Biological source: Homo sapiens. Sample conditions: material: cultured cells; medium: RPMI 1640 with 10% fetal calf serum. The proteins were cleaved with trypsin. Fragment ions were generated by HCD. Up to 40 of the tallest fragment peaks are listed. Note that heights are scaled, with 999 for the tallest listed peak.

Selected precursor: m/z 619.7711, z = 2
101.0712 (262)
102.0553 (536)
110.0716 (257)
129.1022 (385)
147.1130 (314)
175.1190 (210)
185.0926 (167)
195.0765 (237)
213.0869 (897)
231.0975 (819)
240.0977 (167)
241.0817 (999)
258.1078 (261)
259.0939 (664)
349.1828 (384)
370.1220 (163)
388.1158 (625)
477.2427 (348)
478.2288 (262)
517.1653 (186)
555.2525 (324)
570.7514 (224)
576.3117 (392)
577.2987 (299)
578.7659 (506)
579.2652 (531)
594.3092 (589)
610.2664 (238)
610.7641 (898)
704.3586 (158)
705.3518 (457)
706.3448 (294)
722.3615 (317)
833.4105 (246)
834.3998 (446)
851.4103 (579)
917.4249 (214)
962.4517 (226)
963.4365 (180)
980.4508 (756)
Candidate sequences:
1. (ac)-SEEEQSSSSVK 99%
Modified residues: acetylation on the N-terminus
Chemical formula: C48H79N13O25
Calculated monoisotopic mass: 1237.5310 Da
Bond coverage: 6 of 10
From protein: Heterogeneous nuclear ribonucleoproteins C1/C2 (HNRNPC, P07910)
Residues: 233-243
Protein's organism: Homo sapiens
Order not fixed by the main ion series: S6-V10
Fragment annotation:
* 101.0712 = immonium Q
* 102.0553 = a1
* 129.1022 = y1-H2O
* 147.1130 = y1
* 231.0975 = a2
* 240.0977 = internal EQ-H2O
* 241.0817 = b2-H2O
* 258.1078 = internal EQ
* 259.0939 = b2
* 370.1220 = b3-H2O
* 555.2525 = y10(2+)
* 594.3092 = y6
* 610.7641 = precursor-H2O(2+)
* 704.3586 = y7-H2O
* 722.3615 = y7
* 833.4105 = y8-H2O
* 851.4103 = y8
* 962.4517 = y9-H2O
* 963.4365 = y9-NH3
* 980.4508 = y9